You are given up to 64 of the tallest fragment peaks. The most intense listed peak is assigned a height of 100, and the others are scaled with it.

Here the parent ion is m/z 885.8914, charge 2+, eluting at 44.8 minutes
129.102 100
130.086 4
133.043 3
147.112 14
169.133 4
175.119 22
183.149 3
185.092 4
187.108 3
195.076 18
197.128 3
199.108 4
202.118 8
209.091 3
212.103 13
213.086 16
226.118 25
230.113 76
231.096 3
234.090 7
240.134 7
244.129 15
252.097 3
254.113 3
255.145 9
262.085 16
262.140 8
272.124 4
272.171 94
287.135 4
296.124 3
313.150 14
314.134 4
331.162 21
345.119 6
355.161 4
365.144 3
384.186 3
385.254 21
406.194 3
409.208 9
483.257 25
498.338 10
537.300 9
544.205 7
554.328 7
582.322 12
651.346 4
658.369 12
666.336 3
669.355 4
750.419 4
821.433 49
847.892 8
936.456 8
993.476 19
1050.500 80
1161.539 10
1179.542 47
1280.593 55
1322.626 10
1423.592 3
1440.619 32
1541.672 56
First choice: TQTC(+57.02)TEGGDYC(+57.02)LIPR
Reliability: confident, 99%
Mods: carbamidomethylation on C4 and carbamidomethylation on C11
Calculated monoisotopic mass: 1769.7713 Da
Error: -1.7 ppm
Bonds covered: 13 of 14
Organism: Homo sapiens
Measured neutral mass: 1769.768 Da
Peak identities:
mz,ion
175.12,y1
272.17,y2
385.25,y3
498.34,y4
658.37,y5
821.43,y6
936.46,y7
993.48,y8
1050.50,y9
1179.54,y10
1280.59,y11
1440.62,y12
1541.67,y13
230.11,b2
331.16,b3
255.15,y2-NH3
1161.54,y10-H2O
1423.59,y12-NH3
212.10,b2-H2O
213.09,b2-NH3
313.15,b3-H2O
314.13,b3-NH3
202.12,a2
231.10,int. TE
234.09,int. TC(+57.02)-CO
262.09,int. TC(+57.02)
133.04,immonium C(cam)

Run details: The sample was prepared from Homo sapiens. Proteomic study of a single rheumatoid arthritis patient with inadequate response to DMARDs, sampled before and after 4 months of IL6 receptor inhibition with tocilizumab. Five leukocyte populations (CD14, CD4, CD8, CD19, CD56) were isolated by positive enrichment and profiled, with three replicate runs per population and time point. Sample conditions: clinical group: rheumatoid arthritis; material: CD4+ T cells; treatment: tocilizumab; time: 4 months; method: LC-MS/MS Q Exactive. The proteins underwent trypsin digestion. Method used for fragmentation: HCD.